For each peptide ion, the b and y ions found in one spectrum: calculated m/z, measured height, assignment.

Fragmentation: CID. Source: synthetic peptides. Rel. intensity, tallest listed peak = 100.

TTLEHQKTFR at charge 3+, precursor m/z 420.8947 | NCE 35
175.119 6 "y1", 203.103 8 "b2", 212.121 1 "y3^2+", 276.169 1 "y4^2+", 291.648 1 "b5^2+", 316.187 1 "b3", 322.187 1 "y2", 340.198 2 "y5^2+", 355.677 1 "b6^2+", 408.727 22 "y6^2+"
423.235 1 "y3", 445.229 1 "b4", 470.248 1 "b8^2+", 473.249 10 "y7^2+", 529.791 100 "y8^2+", 551.330 1 "y4", 580.315 9 "y9^2+", 582.288 1 "b5", 679.389 1 "y5", 710.347 1 "b6"
816.448 1 "y6", 838.442 1 "b7", 945.490 1 "y7", 1058.574 1 "y8"

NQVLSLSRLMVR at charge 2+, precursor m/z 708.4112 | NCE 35
243.109 39 "b2", 274.187 6 "y2", 342.177 51 "b3", 381.226 8 "y6^2+", 405.228 9 "y3", 455.261 13 "b4", 481.284 32 "y8^2+", 506.301 23 "b9^2+", 518.312 44 "y4", 537.826 3 "y9^2+"
542.293 12 "b5", 587.360 28 "y10^2+", 621.355 57 "b11^2+", 651.390 100 "y11^2+", 655.377 18 "b6", 674.413 41 "y5", 742.409 6 "b7", 761.445 7 "y6", 874.529 15 "y7", 898.510 29 "b8"
961.561 72 "y8", 1011.595 20 "b9", 1074.645 17 "y9", 1142.635 33 "b10", 1173.714 10 "y10", 1241.703 95 "b11", 1301.772 1 "y11"

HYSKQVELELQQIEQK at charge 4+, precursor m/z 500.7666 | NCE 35
147.113 2 "y1", 202.611 1 "y3^2+", 215.443 1 "b5^3+", 248.466 1 "b6^3+", 259.153 5 "y4^2+", 275.171 4 "y2", 291.480 1 "b7^3+", 301.130 3 "b2", 322.661 1 "b5^2+", 323.182 11 "y5^2+"
329.175 1 "b8^3+", 372.189 8 "b9^3+", 372.195 8 "b6^2+", 387.211 11 "y6^2+", 388.162 2 "b3", 404.214 29 "y3", 409.884 15 "b10^3+", 436.717 2 "b7^2+", 443.753 16 "y7^2+", 452.570 100 "b11^3+"
493.259 11 "b8^2+", 495.256 11 "b12^3+", 508.275 1 "y8^2+", 516.257 1 "b4", 517.298 43 "y4", 532.951 35 "b13^3+", 557.780 80 "b9^2+", 567.312 2 "y14^3+", 575.965 11 "b14^3+", 614.322 59 "b10^2+"
621.667 5 "y15^3+", 629.338 9 "y10^2+", 645.357 66 "y5", 678.351 53 "b11^2+", 742.381 52 "b12^2+", 742.901 52 "y12^2+", 743.383 12 "b6", 773.415 5 "y6", 798.923 2 "b13^2+", 850.465 1 "y14^2+"
863.444 2 "b14^2+", 872.426 1 "b7", 886.499 1 "y7", 927.473 1 "b15^2+", 985.510 1 "b8"

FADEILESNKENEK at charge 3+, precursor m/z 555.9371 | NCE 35
195.603 1 "y3^2+", 219.113 17 "b2", 260.124 1 "y4^2+", 276.155 1 "y2", 324.172 1 "y5^2+", 334.140 5 "b3", 381.193 1 "y6^2+", 390.198 1 "y3", 463.182 3 "b4", 489.230 4 "y8^2+"
519.241 2 "y4", 545.772 8 "y9^2+", 576.266 2 "b5", 602.314 10 "y10^2+", 638.806 1 "b11^2+", 647.336 1 "y5", 666.836 14 "y11^2+", 689.350 1 "b6", 724.349 100 "y12^2+", 759.868 43 "y13^2+"
760.349 61 "b13^2+", 818.393 1 "b7", 848.411 2 "y7", 905.425 1 "b8", 977.453 1 "y8", 1019.468 1 "b9", 1090.537 1 "y9", 1147.563 1 "b10", 1203.622 1 "y10", 1276.606 1 "b11"
1390.649 1 "b12"

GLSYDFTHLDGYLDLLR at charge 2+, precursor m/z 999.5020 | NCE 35
401.287 27 "y3", 421.208 5 "b4", 461.209 1 "b8^2+", 516.314 11 "y4", 536.235 6 "b5", 539.301 7 "y9^2+", 603.775 3 "b11^2+", 629.398 7 "y5", 658.354 3 "y11^2+", 683.304 13 "b6"
685.307 1 "b12^2+", 731.888 8 "y12^2+", 741.849 4 "b13^2+", 784.351 9 "b7", 789.402 20 "y13^2+", 792.461 12 "y6", 849.483 100 "y7", 855.904 9 "b15^2+", 870.933 19 "y14^2+", 912.446 4 "b16^2+"
914.449 44 "y15^2+", 921.410 41 "b8", 964.510 100 "y8", 970.991 4 "y16^2+", 1034.494 36 "b9", 1077.594 68 "y9", 1149.521 61 "b10", 1214.653 69 "y10", 1315.700 35 "y11", 1462.769 15 "y12"
1482.690 14 "b13", 1577.796 9 "y13", 1597.717 24 "b14", 1710.801 3 "b15", 1740.859 4 "y14", 1823.885 15 "b16"

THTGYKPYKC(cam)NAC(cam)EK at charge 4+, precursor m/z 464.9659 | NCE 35
138.581 1 "y2^2+", 147.113 5 "y1", 170.584 1 "b3^2+", 199.095 2 "b4^2+", 218.597 1 "y3^2+", 230.119 1 "b6^3+", 239.114 28 "b2", 254.115 1 "y4^2+", 262.470 1 "b7^3+", 276.155 3 "y2"
280.627 1 "b5^2+", 311.137 1 "y5^2+", 316.824 2 "b8^3+", 340.162 6 "b3", 344.674 3 "b6^2+", 359.522 3 "b9^3+", 390.507 2 "y9^3+", 391.152 100 "y6^2+", 393.201 4 "b7^2+", 397.183 9 "b4"
412.866 4 "b10^3+", 433.206 14 "y10^3+", 436.186 28 "y3", 474.559 3 "b12^3+", 474.732 3 "b8^2+", 487.560 2 "y11^3+", 506.567 15 "y12^3+", 507.223 15 "y4", 536.731 22 "y8^2+", 538.780 11 "b9^2+"
540.250 68 "y13^3+", 560.246 27 "b5", 570.917 37 "b14^3+", 585.258 100 "y9^2+", 585.936 97 "y14^3+", 621.266 5 "y5", 649.305 5 "y10^2+", 675.817 1 "b11^2+", 688.341 8 "b6", 711.335 1 "b12^2+"
759.347 15 "y12^2+", 781.297 5 "y6", 785.394 1 "b7", 791.350 1 "b13^2+", 878.401 1 "y14^2+", 909.392 3 "y7", 948.457 1 "b8", 1072.455 1 "y8", 1169.508 1 "y9"

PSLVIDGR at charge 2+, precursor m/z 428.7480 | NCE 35
175.119 1 "y1", 185.092 26 "b2", 232.140 84 "y2", 280.164 33 "y5^2+", 298.176 32 "b3", 336.706 1 "y6^2+", 347.167 25 "y3", 380.222 1 "y7^2+", 397.245 50 "b4", 460.251 100 "y4"
510.329 12 "b5", 559.320 87 "y5", 625.356 64 "b6", 672.404 89 "y6", 682.377 1 "b7", 759.436 39 "y7"

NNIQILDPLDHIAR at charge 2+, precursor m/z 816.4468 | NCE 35
229.093 2 "b2", 246.156 3 "y2", 342.177 29 "b3", 359.240 5 "y3", 411.235 2 "y7^2+", 468.749 1 "y8^2+", 470.236 22 "b4", 496.299 51 "y4", 525.291 1 "y9^2+", 583.320 34 "b5"
611.326 11 "y5", 637.330 15 "b11^2+", 645.862 10 "y11^2+", 696.404 17 "b6", 702.404 20 "y12^2+", 724.410 2 "y6", 729.391 1 "b13^2+", 759.425 10 "y13^2+", 811.431 1 "b7", 821.463 49 "y7"
908.484 1 "b8", 936.490 83 "y8", 1021.568 4 "b9", 1049.574 100 "y9", 1136.595 3 "b10", 1162.658 57 "y10", 1273.654 19 "b11", 1290.716 40 "y11", 1386.738 9 "b12", 1403.801 4 "y12"
1457.775 8 "b13"

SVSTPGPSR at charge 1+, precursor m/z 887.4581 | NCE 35
274.140 1 "b3", 359.204 8 "y3", 416.225 6 "y4", 513.278 100 "y5", 614.326 20 "y6", 701.358 15 "y7", 713.346 6 "b8", 800.426 6 "y8"